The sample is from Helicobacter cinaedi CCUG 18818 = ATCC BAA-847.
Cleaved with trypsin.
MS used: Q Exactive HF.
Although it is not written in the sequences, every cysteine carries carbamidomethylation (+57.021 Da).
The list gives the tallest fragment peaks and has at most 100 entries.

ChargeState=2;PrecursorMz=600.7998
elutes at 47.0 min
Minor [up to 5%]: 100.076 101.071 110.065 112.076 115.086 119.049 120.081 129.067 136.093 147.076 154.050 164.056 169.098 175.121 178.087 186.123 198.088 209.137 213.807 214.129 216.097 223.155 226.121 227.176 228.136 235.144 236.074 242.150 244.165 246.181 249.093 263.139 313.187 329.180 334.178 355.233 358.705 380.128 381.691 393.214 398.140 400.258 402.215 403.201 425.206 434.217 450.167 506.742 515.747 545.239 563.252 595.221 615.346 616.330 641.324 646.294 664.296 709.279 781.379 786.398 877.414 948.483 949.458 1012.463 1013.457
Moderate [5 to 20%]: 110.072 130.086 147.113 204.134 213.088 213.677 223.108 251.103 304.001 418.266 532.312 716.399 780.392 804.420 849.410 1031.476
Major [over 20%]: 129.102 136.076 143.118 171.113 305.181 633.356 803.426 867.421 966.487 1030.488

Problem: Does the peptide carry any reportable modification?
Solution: Yes, the peptide carries oxidation on M5.

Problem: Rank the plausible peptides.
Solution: AVYSM[Oxidation]TNLTGK [0.99]

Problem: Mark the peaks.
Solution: immonium Y = 136.076, a(2) = 143.118, y(8) = 867.421, y(9)-CH4SO = 966.487, y(8)-CH4SO = 803.426, y(1)-H2O = 129.102, y(3) = 305.181, y(6) = 633.356, b(2) = 171.113, y(9) = 1030.488, y(2) = 204.134, y(7) = 780.392, y(4) = 418.266, int YS-CO = 223.108, y(1) = 147.113, y(5) = 532.312, int YS = 251.103, y(8)-H2O = 849.410, y(1)-NH3 = 130.086, int YSM[Oxidation]-H2O = 380.128, y(2)-H2O = 186.123, y(6)-H2O = 615.346, int VY-CO = 235.144, y(8)-H2O^2 = 425.206, y(9)-H2O^2 = 506.742, int SM[Oxidation]TN = 450.167, int NL = 228.136, y(9)^2 = 515.747, y(9)-NH3 = 1013.457, int TNL = 329.180, int TN = 216.097, y(7)-H2O^2 = 381.691, y(8)^2 = 434.217, y(4)-H2O = 400.258, b(3) = 334.178, int YSM[Oxidation] = 398.140, y(8)-CH4SO^2 = 402.215, int TN-H2O = 198.088, y(6)-NH3 = 616.330, b(4)-H2O = 403.201, int VY = 263.139

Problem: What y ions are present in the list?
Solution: y1, y2, y3, y4, y5, y6, y7, y8 and y9.